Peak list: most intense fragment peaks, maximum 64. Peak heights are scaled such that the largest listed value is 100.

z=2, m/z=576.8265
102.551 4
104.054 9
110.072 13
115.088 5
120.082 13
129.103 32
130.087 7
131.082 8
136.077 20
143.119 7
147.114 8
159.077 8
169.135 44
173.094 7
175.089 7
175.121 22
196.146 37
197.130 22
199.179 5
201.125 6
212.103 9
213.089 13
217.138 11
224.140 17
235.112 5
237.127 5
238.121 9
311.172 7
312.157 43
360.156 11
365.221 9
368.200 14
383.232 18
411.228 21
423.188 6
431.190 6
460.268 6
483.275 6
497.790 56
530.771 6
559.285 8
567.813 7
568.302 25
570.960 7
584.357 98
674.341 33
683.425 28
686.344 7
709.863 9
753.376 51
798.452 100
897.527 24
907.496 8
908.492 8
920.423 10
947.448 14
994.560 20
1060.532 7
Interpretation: GTPVDVPQLAR
Match confidence: secure
Mods: none
Elemental formula: C50H85N15O16
Calculated monoisotopic mass: 1151.6299 Da
Error: +7.4 ppm
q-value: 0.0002
From protein: Transcriptional regulator (C3Y92_19935, A0A4P6HQH7)
Protein positions: 75-85
Precursor neutral mass: 1151.638 Da
Order not shown by the fragments: G1-T2, P7-L9
Peak annotations: {"a2": 131.082, "b2": 159.077, "internal PV-28": 169.135, "y1": 175.121, "internal PV": 197.130, "b3-18": 238.121, "internal PVD": 312.157, "internal PVDV": 411.228, "y9(2+)": 497.790, "parent-18(2+)": 567.813, "y5": 584.357, "y6": 683.425, "y7": 798.452, "y8": 897.527, "b9": 907.496, "b9+i": 908.492}

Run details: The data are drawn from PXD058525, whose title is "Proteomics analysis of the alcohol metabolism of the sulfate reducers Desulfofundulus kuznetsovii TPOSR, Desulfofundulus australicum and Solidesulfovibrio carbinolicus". The sample: material: cells; genotype: wild type; treatment: electron donor: ethanol; dose: 20 mM; medium: sulfate basal medium with cobalt and vitamin B12; time: mid-exponential phase. The protease used was trypsin. Instrument: Orbitrap Exploris 480; fragmentation: HCD.